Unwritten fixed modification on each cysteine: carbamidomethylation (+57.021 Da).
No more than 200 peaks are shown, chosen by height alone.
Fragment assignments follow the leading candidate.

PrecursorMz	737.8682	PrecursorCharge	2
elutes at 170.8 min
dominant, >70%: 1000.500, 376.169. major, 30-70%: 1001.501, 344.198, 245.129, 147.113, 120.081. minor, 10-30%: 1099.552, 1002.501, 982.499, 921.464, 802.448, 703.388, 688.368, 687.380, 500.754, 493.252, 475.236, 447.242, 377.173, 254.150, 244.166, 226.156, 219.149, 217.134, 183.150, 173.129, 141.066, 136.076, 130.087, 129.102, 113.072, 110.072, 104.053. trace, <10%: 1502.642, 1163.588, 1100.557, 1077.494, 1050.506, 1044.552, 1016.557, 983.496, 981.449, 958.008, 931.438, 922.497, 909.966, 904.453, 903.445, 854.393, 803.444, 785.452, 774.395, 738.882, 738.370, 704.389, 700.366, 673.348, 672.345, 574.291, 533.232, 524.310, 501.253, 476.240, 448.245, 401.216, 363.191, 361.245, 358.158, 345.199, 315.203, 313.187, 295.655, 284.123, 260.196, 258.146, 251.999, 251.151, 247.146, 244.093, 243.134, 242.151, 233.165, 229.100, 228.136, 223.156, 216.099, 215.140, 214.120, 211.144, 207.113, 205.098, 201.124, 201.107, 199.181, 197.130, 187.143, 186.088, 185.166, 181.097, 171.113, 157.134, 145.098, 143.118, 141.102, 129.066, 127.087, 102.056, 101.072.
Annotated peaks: 147.113: y1 +K | 260.196: y2 +L | 361.245: y3 +T | 524.310: y4 +Y | 687.380: y5 +Y | 903.445: y7 +TN(deam) | 1000.500: y8 +P | 500.754: y8++ | 1099.552: y9 +V | 672.345: y11++ +PF | 229.100: b2 +MP | 376.169: b3 +F | 475.236: b4 +V | 673.348: b6 +PT | 129.102: y1-H2O | 130.087: y1-NH3 | 982.499: y8-H2O | 358.158: b3-H2O | 201.107: a2 | 447.242: a4 | 187.143: int TL-CO | 197.130: int VP | 215.140: int TL | 217.134: int PF-CO | 219.149: int FV-CO | 245.129: int PF | 247.146: int FV | 344.198: int PFV | 104.053: M immonium | 120.081: F immonium | 136.076: Y immonium | 345.199: int PFV isotope | 377.173: b3 isotope | 448.245: a4 isotope | 476.240: b4 isotope | 501.253: y8++ isotope | 904.453: y7 isotope | 983.496: y8-H2O isotope | 1001.501: y8 isotope | 1002.501: y8 2nd isotope | 1100.557: y9 isotope
Shortlist:
1. MPFVPTN(deam)YYTLK (99%)
Molecular formula: C71H103N13O19S
Matched intensity: 62%
Source protein: Aminomethyltransferase, mitochondrial (AMT, P48728)
Residues: 392-403
Observed mass: 1473.722 Da
Residues the ladder does not order: none

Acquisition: Derived from Homo sapiens. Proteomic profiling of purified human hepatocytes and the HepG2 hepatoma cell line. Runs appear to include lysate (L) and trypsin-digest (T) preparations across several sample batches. Experimental condition: method: Q Exactive, LC-MS/MS. Protein digestion was performed with trypsin. Which fragmentation method? HCD.